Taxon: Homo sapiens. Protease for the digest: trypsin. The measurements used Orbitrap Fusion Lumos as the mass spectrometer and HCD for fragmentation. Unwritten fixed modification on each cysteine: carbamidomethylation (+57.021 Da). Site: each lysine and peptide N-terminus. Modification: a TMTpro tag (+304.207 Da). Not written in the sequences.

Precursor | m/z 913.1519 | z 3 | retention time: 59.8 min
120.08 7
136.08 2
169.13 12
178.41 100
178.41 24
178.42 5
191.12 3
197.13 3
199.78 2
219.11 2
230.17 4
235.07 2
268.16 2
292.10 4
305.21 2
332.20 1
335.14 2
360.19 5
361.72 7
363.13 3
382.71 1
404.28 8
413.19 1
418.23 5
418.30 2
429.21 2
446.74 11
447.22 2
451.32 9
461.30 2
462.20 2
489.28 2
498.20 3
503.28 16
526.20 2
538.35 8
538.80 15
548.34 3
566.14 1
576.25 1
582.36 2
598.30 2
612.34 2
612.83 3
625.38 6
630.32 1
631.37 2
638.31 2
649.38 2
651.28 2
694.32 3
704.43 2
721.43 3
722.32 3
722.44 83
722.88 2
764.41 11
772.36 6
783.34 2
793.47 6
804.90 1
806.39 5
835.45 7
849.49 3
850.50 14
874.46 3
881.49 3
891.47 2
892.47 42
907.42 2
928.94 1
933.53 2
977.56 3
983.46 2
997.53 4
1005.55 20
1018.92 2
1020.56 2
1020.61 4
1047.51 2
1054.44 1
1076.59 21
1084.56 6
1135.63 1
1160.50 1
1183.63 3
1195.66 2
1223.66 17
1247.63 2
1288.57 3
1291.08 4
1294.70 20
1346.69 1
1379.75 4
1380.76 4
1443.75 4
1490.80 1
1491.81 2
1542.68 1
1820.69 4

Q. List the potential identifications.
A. VGSTDAGIAFAPVYSM[Oxidation]GAPSSK
Estimated probability: 0.99

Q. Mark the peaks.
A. y4+ at 722.44, b7+ at 892.47, b9+ at 1076.59, b11+ at 1294.70, b8+ at 1005.55, b10+ at 1223.66, y6+ at 850.50, int. PV-CO at 169.13, b5+ at 764.41, y1+ at 451.32, b1+ at 404.28, y2+ at 538.35, b6+ at 835.45, y4++ at 361.72, F immonium at 120.08, y3+ at 625.38, y5+ at 793.47, y8+ at 1084.56, int. PVY at 360.19, y11-CH4SO+ iso1 at 1380.76, y11-CH4SO+ at 1379.75, y11+ at 1443.75, y7+ at 997.53, int. SM[Oxidation]G at 292.10, int. PV at 197.13, int. AF-CO at 191.12, b3+ at 548.34, a8+ at 977.56, int. SM[Oxidation]GA at 363.13, y9-CH4SO+ at 1183.63, b7-H2O+ at 874.46, y9+ at 1247.63, y7-CH4SO+ at 933.53, y4-H2O+ at 704.43, int. AF at 219.11, Y immonium at 136.08, int. PVYSM[Oxidation]G at 651.28, a10+ at 1195.66, int. APV at 268.16, cleaved tag at 305.21, b4+ at 649.38, b4-H2O+ at 631.37, int. SM[Oxidation] at 235.07, b2+ at 461.30, int. PVYS at 447.22, int. IAF at 332.20, y10+ at 1346.69

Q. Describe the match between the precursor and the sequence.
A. With a calculated m/z of 913.1503, the error comes to +1.8 ppm.